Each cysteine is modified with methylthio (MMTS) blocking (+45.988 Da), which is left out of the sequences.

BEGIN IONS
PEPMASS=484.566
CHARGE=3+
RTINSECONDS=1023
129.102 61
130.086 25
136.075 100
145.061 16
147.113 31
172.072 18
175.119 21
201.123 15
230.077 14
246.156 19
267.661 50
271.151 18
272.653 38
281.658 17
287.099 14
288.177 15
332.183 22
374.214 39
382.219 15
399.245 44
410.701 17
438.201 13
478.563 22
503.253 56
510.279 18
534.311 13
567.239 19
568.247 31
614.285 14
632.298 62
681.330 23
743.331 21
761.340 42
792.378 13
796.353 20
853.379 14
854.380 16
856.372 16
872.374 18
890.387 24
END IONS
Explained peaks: y1+ at 175.119, y2+ at 246.156, y3+ at 374.214, y4+ at 503.253, y5+ at 632.298, y6+ at 761.340, y7+ at 890.387, b2+ at 271.151, b3+ at 399.245, b4++ at 281.658, b6++ at 410.701, y5-H2O+ at 614.285, y6-H2O+ at 743.331, y7-H2O+ at 872.374, b3-NH3+ at 382.219, b4-H2O++ at 272.653, p-H2O+++ at 478.563, Imm-Y at 136.075
Best candidate: RNKYEEEEQAR
Chance of being right: 99%
Mods: none | Chemical formula: C59H94N20O23 | Intensity explained: 55% | Bonds covered: 9 of 10 | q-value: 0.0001 | Protein: Uncharacterized protein (AXG93_4079s1300, A0A176VT94) | Species: Marchantia polymorpha | Precursor neutral mass: 1450.676 Da | Stretches of unproven order: R1-N2
Apparently also in the isolation window: GGGDLEM(+15.99)GSK [z=2] - y1+ at 147.113, b3+ at 172.072, b4+ at 287.099, y4+ at 438.201, y5+ at 567.239

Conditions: The sample analysed here came from Marchantia polymorpha. Digestion: trypsin. Data were collected with HCD fragmentation on Orbitrap Exploris 480.